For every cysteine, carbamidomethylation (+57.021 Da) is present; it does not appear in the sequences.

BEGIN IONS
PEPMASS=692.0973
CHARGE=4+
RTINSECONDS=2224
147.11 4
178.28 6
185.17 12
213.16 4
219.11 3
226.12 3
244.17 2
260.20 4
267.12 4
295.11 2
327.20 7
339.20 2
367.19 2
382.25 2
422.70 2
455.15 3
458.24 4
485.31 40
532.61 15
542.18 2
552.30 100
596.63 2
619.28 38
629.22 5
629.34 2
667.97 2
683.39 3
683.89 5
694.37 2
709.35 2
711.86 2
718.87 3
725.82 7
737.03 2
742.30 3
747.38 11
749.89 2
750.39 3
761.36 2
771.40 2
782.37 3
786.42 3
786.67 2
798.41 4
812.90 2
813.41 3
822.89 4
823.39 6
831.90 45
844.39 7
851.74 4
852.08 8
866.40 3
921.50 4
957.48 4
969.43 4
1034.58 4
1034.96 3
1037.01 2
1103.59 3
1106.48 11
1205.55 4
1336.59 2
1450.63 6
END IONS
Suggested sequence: VINMVHNLLSSHDSDPRYSDPQIK
Chance of being right: 99%
Modified residues: none
Chemical formula: C119H189N35O39S
Calculated mass: 2764.3603 Da
Error: -0.1 ppm
Backbone bonds with an ion: 12 of 23
Protein match: Dedicator of cytokinesis protein 7 (DOCK7, Q96N67)
Position in protein: 1212-1235
Assignments:
| m/z | ion |
|---|---|
| 147.11 | y(1) |
| 185.17 | a(2) |
| 213.16 | b(2) |
| 226.12 | internal PQ |
| 260.20 | y(2) |
| 327.20 | b(3) |
| 339.20 | internal PQI |
| 455.15 | internal HDSD |
| 458.24 | b(4) |
| 485.31 | y(4) |
| 552.30 | y(9)²⁺ |
| 619.28 | internal PRYSD |
| 694.37 | b(6) |
| 737.03 | y(19)³⁺ |
| 822.89 | y(14)²⁺ |
| 823.39 | b(15)-NH3²⁺ |
| 831.90 | b(15)²⁺ |
| 851.74 | y(22)³⁺ |
| 852.08 | y(22)³⁺ iso1 |
| 866.40 | y(15)²⁺ |
| 921.50 | b(8) |
| 1034.58 | b(9) |
| 1103.59 | y(9) |

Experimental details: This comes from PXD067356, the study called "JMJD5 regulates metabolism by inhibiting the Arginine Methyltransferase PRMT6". The study's record names Homo sapiens and Mus musculus. Proteins were digested with trypsin. The peptide ions were fragmented by HCD; the mass spectrometer was Orbitrap Fusion Lumos.